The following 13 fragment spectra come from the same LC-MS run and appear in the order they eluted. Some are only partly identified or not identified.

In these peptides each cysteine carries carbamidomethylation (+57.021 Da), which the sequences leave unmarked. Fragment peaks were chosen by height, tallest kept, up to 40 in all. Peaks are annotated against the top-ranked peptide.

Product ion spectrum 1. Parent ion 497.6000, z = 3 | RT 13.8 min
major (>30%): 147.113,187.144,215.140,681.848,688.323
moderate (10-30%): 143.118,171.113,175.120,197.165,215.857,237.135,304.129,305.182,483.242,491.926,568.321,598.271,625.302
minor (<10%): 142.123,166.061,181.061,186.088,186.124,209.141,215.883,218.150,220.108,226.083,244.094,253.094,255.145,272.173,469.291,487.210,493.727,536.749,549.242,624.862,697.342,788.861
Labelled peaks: 147.113 (y1 +K) | 218.150 (y2 +A) | 305.182 (y3 +S) | 625.302 (y11(2+)) | 681.848 (y12(2+) +L) | 483.242 (b4-NH3) | 598.271 (b5-NH3) | 491.926 (precursor-NH3(3+))
Best match: KLEEDRSSLQSAK
Certainty: favoured
Observed mass: 1489.778 Da

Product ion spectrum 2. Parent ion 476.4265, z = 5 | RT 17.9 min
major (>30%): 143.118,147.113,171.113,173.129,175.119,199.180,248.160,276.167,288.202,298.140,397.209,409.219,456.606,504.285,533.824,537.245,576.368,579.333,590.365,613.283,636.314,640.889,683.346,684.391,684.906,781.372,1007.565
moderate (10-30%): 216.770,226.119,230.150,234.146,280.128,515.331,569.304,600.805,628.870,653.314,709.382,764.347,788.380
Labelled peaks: 175.119 (y1 +R) | 276.167 (y2 +T) | 709.382 (y5 +RYN) | 226.119 (b3-H2O)
Best match: GVSLANWMCLTYGESRYNTR
Certainty: outside chance
Observed mass: 2377.096 Da
Further peaks fit a co-eluting peptide: SIRPDNMSEYSK (3+, m/z 476.23): 147.113 (y1) | 234.146 (y2) | 397.209 (y3) | 569.304 (b5) | 613.283 (y5) | 683.346 (b6)

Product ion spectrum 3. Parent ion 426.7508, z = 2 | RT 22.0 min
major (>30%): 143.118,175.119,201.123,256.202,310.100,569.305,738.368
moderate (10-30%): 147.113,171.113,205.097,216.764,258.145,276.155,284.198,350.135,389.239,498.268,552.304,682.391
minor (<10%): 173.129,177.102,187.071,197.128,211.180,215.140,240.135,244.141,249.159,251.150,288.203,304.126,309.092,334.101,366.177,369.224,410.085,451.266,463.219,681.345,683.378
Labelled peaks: no ion series assigned
Best match: unknown
Observed mass: 851.487 Da

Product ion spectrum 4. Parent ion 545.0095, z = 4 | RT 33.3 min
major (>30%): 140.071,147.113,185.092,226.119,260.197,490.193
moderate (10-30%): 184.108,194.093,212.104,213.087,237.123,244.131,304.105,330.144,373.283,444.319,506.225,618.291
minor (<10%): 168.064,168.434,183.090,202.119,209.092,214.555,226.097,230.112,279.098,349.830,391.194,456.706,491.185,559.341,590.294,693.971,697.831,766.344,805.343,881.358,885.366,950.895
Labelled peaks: 147.113 (y1 +K) | 260.197 (y2 +L) | 373.283 (y3 +L) | 444.319 (y4 +A) | 559.341 (y5 +D) | 697.831 (y12(2+)) | 230.112 (b2 +QT) | 212.104 (b2-H2O) | 213.087 (b2-NH3) | 490.193 (b4-H2O) | 491.185 (b4-NH3) | 618.291 (b5-H2O) | 766.344 (b6-NH3) | 881.358 (b7-NH3) | 950.895 (b16-NH3(2+)) | 202.119 (a2) | 244.131 (internal-DK) | 279.098 (internal-YD) | 506.225 (internal-DKFD)
Best match: QTYDKFDTNM(+15.99)RSDDALLK
Certainty: probable
Error: -0.8 ppm
Bonds covered: 7 of 17
Observed mass: 2176.009 Da

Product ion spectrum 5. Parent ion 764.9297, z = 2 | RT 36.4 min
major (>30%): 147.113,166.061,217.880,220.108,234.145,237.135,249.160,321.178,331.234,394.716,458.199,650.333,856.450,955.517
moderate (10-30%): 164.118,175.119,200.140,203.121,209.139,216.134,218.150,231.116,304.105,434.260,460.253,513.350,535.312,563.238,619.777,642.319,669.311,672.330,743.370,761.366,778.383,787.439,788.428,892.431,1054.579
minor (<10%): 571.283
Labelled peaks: 147.113 (y1 +K) | 513.350 (y4 +PLR) | 231.116 (b2 +MV) | 1054.579 (y9-NH3) | 203.121 (a2)
Best match: MVVQESQLTPLRK
Certainty: outside chance
Observed mass: 1527.845 Da

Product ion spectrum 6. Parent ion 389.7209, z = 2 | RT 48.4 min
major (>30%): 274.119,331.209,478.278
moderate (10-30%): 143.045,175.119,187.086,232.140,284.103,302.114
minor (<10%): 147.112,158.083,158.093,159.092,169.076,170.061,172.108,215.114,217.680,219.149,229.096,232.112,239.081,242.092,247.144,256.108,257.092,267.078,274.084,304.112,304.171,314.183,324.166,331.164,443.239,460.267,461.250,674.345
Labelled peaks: 175.119 (y1 +R) | 232.140 (y2 +G) | 247.144 (b2 +FV) | 460.267 (b4 +GR) | 158.093 (y1-NH3) | 215.114 (y2-NH3) | 443.239 (b4-NH3) | 219.149 (a2)
Best match: FVGRSGR
Certainty: probable
Error: +3.4 ppm
Bonds covered: 4 of 6
Observed mass: 777.427 Da

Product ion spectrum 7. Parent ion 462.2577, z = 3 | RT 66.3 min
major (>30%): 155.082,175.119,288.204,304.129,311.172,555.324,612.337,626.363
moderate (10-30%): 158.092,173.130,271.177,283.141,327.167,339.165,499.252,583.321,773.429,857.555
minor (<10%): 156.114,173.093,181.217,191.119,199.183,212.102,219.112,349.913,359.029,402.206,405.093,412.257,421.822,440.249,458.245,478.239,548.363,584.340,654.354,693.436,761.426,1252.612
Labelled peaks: no ion series assigned
Best match: none found
Observed mass: 1383.751 Da

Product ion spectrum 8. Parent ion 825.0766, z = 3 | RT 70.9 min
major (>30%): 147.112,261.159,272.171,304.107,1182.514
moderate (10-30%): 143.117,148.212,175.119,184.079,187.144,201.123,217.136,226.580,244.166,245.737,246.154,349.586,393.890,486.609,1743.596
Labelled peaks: no ion series assigned
Best match: not identified
Observed mass: 2472.208 Da

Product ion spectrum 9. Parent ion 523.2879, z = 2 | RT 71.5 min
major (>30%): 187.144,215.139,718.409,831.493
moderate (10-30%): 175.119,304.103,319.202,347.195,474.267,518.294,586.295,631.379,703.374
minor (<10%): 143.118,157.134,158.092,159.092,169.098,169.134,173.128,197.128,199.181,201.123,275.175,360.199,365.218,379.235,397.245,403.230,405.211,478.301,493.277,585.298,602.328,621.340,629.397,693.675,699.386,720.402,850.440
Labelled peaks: no ion series assigned
Best match: no peptide assigned
Observed mass: 1044.561 Da
Several fragments fit a peptide of similar m/z: VPPAINQFTQALDR (3+, m/z 523.95): 175.119 (y1) | 197.128 (b2) | 365.218 (b4) | 403.230 (y3) | 474.267 (y4) | 478.301 (b5) | 602.328 (y5) | 703.374 (y6) | 720.402 (b7) | 850.440 (y7)

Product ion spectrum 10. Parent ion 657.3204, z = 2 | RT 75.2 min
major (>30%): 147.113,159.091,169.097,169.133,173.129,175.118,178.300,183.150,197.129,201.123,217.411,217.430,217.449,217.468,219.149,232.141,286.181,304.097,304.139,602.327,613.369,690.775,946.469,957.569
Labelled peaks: no ion series assigned
Best match: unknown
Observed mass: 1312.626 Da

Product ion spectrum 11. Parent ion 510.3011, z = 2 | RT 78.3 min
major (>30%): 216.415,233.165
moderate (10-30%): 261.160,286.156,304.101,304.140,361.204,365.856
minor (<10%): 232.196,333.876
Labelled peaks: 361.204 (y3 +VDK) | 261.160 (b2 +LF) | 233.165 (a2)
Best match: LFVWIVDK
Certainty: outside chance
Observed mass: 1018.588 Da

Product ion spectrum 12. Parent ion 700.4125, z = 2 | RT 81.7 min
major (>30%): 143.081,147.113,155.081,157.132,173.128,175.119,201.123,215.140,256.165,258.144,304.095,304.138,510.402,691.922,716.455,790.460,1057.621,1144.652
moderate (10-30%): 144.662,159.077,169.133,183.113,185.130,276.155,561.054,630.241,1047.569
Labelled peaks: 147.113 (y1 +K) | 276.155 (y2 +E) | 716.455 (y6) | 1057.621 (y10) | 1144.652 (y11 +S) | 143.081 (b2 +AA) | 256.165 (b3 +L) | 258.144 (y2-H2O)
Best match: AALSGANVLTLIEK
Certainty: probable
Error: +1.6 ppm
Bonds covered: 6 of 13
Observed mass: 1398.810 Da

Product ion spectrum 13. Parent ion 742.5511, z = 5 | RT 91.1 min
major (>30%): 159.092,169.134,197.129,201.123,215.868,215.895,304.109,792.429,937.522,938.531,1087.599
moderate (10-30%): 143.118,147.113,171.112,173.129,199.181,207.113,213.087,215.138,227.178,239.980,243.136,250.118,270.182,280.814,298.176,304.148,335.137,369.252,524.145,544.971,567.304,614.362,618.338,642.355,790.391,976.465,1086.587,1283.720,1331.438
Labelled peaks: no ion series assigned
Best match: no peptide assigned
Observed mass: 3707.719 Da

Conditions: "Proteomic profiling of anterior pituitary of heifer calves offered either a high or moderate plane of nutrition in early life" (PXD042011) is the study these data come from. The sample material stems from Bos taurus. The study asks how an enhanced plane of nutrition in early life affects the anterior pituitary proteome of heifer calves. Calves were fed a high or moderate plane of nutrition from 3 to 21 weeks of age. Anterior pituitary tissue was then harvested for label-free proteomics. Recorded for this sample: material: anterior pituitary; time: 21 weeks of age. The peptides result from digestion with trypsin. The measurements used Q Exactive HF as the mass spectrometer and HCD for fragmentation.